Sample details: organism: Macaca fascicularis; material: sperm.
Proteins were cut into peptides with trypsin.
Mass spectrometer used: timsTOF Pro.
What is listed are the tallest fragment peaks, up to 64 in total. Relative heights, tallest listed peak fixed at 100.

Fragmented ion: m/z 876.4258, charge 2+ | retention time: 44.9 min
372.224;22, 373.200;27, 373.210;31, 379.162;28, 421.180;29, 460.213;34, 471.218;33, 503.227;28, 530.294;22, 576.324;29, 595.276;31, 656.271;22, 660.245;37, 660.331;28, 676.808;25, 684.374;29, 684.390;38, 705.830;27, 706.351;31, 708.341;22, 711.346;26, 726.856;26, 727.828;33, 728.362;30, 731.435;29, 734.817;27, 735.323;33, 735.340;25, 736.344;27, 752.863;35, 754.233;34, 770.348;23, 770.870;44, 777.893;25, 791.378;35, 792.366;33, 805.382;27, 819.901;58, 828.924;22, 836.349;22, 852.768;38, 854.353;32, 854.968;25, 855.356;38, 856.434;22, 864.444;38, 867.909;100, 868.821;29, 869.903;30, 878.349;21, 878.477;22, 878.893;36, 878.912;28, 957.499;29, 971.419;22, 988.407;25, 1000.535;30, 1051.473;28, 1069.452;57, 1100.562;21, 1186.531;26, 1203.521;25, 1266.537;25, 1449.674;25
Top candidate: unassigned
Neutral mass: 1750.837 Da